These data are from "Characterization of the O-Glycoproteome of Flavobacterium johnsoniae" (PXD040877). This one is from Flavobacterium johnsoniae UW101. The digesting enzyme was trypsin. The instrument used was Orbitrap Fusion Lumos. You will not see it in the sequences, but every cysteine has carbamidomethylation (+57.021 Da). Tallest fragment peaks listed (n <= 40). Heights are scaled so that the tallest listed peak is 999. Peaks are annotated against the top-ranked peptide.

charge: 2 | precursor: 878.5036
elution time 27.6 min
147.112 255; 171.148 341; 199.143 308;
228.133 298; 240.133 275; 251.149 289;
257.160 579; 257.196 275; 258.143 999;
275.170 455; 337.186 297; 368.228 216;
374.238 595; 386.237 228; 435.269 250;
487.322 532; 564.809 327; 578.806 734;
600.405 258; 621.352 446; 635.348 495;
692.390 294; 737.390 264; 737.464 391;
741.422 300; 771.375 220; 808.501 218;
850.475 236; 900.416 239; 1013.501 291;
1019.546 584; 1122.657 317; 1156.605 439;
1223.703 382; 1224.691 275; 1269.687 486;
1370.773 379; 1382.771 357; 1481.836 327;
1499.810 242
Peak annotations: 147.112 is y1, 275.170 is y2, 374.238 is y3, 487.322 is y4, 600.405 is y5, 737.464 is y6, 808.501 is y7, 1122.657 is y10, 1223.703 is y11, 1370.773 is y12, 1499.810 is y13, 257.196 is b2, 386.237 is b3, 1019.546 is b9, 1156.605 is b10, 578.806 is b10++, 1269.687 is b11, 635.348 is b11++, 1382.771 is b12, 1481.836 is b13, 741.422 is b13++, 257.160 is y2-H2O, 258.143 is y2-NH3, 368.228 is b3-H2O, 228.133 is NL internal, 251.149 is HL internal, 435.269 is LAHL internal
Possible sequences: {"KKEFTSNLAHLLVQK": "firm"}
PTMs: none
Monoisotopic mass: 1755.0043 Da
Error: -6.6 ppm
Intensity explained: 74%
Bonds covered: 11 of 14
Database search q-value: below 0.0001
Source protein: branched-chain-amino-acid transaminase (Fjoh_0141, A5FNP0)
Residues: 256-270
Precursor neutral mass: 1754.993 Da
Order not fixed by the main ion series: S6-L8